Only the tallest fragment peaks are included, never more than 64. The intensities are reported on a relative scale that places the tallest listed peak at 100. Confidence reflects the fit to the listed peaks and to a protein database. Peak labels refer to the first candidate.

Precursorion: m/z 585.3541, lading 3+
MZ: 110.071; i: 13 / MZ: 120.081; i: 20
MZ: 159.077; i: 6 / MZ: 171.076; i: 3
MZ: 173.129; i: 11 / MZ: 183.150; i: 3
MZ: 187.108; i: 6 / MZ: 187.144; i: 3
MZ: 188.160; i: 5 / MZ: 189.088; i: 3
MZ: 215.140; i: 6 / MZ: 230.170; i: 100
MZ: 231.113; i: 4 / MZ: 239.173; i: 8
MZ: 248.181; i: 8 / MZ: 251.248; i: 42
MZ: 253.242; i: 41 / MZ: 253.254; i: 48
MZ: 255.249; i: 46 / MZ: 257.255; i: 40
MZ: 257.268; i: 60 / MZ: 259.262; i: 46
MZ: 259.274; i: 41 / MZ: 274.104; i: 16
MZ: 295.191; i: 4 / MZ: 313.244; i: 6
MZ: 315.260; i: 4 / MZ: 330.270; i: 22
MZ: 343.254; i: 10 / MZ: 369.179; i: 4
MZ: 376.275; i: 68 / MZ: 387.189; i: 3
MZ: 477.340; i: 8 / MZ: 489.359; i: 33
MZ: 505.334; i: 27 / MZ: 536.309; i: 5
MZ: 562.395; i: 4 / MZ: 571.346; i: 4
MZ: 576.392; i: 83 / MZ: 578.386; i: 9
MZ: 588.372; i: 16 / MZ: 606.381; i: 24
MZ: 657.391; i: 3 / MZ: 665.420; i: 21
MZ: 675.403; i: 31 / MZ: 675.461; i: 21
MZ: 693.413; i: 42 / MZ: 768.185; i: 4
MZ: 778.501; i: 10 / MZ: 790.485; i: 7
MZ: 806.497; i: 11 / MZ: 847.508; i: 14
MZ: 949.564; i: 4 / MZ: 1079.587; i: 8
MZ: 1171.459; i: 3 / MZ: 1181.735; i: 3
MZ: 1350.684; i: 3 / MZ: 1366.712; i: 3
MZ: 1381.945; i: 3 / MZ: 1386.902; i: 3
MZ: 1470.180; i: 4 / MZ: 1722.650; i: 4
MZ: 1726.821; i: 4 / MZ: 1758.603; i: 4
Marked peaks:
376.275,y1
489.359,y2
576.392,y3
675.461,y4
790.485,y5
847.508,y6
505.334,b2
606.381,b3
693.413,b4
806.497,b5
1079.587,b8
588.372,b3-18
675.403,b4-18
330.270,a1
477.340,a2
578.386,a3
665.420,a4
778.501,a5
274.104,internal TGD
387.189,internal LTGD
120.081,imm(F)
230.170,cleaved tag
Peptide call: K[+229.1629]FTSLTGDVSLK[+229.1629] (0.98)
Monoisotopic mass: 1753.0391 Da | Intensity explained: 53% | Cleavages seen: 10 of 11 | Precursor neutral mass: 1753.040 Da | Order not shown by the fragments: K1-F2

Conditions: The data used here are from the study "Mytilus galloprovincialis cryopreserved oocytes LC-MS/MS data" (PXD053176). The sample was obtained from Mytilus galloprovincialis. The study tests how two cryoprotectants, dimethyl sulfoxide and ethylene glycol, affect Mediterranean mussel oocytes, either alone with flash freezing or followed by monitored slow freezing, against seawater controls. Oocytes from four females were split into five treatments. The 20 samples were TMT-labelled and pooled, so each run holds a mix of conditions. Sample conditions: material: oocytes; multiplexed conditions: seawater control, DMSO 1.5 M, ethylene glycol 1.5 M, each cryoprotectant with flash freezing or monitored slow freezing; fraction: 6. Enzymatic digestion was performed using trypsin. Data acquired on LTQ Orbitrap Elite.